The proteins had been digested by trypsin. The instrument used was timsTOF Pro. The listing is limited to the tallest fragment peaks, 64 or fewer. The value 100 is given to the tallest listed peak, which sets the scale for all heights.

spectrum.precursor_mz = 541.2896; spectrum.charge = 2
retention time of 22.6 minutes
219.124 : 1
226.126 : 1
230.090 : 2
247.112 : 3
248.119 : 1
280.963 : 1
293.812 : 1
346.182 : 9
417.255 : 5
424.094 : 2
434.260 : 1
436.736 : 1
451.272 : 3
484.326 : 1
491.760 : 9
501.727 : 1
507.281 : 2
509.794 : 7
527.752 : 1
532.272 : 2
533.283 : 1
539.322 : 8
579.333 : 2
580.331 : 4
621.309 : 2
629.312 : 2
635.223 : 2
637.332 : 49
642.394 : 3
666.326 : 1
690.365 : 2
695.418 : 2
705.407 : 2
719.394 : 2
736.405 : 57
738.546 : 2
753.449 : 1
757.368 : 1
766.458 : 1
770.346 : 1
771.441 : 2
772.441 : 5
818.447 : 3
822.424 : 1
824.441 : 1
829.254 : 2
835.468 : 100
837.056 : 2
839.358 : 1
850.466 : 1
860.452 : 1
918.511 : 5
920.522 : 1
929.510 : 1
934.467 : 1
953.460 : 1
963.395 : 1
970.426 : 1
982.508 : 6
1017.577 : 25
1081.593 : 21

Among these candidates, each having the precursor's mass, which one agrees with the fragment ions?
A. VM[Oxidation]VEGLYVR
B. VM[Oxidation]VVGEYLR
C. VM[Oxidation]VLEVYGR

Which one? B, VM[Oxidation]VVGEYLR. In terms of matched b and y ions, the counts are 6 for A, 8 for B and 6 for C.

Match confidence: 0.99
Peak identities: b2 at 247.112, b3 at 346.182, y3 at 451.272, y8++ at 491.760, y5 at 637.332, y6 at 736.405, y7-NH3 at 818.447, y7 at 835.468, y8-CH4SO at 918.511, y8 at 982.508